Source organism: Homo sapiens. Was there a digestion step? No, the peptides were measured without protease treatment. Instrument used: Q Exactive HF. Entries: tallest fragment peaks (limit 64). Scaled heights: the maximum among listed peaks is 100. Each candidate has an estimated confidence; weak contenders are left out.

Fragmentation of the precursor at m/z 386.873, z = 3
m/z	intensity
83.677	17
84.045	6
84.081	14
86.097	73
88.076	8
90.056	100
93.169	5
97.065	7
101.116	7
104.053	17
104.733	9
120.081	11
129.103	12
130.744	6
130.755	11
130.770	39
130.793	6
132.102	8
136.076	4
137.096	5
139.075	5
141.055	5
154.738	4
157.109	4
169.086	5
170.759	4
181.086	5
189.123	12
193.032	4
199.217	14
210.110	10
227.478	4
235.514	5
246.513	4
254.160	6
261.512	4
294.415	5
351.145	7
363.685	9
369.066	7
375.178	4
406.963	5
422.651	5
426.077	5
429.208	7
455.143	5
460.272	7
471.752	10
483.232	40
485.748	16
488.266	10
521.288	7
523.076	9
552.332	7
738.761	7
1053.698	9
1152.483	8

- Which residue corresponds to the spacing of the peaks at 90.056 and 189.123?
  The gap equals 99.067 and corresponds to valine (V), which has a residue mass of 99.068.

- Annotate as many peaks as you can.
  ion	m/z
y1 +A	90.056
y2 +V	189.123
b2 +RP	254.160
b4 +ND	483.232
b6(2+) +SR	363.685
b7(2+) +M	429.208
b8(2+) +L	485.748
internal-SRM	375.178
internal-SRML	488.266
L/I immonium	86.097
M immonium	104.053

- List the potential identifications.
  RPNDSRMLVA - near certain

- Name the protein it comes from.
  Cell division cycle protein 23 homolog (CDC23, Q9UJX2), residues 429 to 438.